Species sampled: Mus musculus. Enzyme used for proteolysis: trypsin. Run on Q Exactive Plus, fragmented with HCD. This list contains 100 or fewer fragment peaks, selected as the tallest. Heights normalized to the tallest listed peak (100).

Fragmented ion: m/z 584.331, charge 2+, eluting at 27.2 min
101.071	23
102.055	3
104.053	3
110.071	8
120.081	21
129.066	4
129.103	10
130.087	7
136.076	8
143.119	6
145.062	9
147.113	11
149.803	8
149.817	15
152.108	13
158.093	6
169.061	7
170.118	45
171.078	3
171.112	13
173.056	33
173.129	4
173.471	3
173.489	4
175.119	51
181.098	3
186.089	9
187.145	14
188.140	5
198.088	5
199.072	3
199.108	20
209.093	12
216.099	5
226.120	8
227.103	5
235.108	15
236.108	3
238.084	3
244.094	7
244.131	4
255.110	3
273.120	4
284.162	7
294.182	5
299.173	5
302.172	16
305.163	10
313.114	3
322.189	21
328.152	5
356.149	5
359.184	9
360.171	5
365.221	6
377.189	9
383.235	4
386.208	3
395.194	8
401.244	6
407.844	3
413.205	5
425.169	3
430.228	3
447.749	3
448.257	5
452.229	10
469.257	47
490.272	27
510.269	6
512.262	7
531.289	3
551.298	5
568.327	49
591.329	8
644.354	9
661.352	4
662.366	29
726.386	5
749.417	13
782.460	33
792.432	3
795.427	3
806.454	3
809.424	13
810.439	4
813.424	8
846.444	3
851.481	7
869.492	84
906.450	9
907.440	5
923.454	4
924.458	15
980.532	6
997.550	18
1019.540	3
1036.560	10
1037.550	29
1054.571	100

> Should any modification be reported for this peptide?
Yes. Reportable: hydroxyisobutyrylation on K5.

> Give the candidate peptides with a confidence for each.
IGQSK[+86.0368]VFFR 0.90

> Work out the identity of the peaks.
101.071: imm Q, 120.081: imm F, 143.119: a2, 158.093: y1-NH3, 171.112: b2, 175.119: y1, 186.089: int. GQ, 198.088: int. QS-H2O, 216.099: int. QS, 255.110: int. GQS-H2O, 273.120: int. GQS, 284.162: int. SK[+86.0368]-H2O, 299.173: b3, 302.172: int. SK[+86.0368], 305.163: y2-NH3, 322.189: y2, 386.208: b4, 401.244: int. SK[+86.0368]V, 430.228: int. QSK[+86.0368], 452.229: y3-NH3, 469.257: y3, 490.272: y7-H2O++, 551.298: y4-NH3, 568.327: y4, 782.460: y5, 851.481: y6-H2O, 869.492: y6, 980.532: y7-NH3, 997.550: y7, 1036.560: y8-H2O, 1037.550: y8-NH3, 1054.571: y8

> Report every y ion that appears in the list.
y1, y2, y3, y4, y5, y6, y7 and y8.

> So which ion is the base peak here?
m/z 1054.571: y8, the last 8 residues (GQSKVFFR), charge 1+.

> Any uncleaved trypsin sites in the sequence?
Missed sites: 0.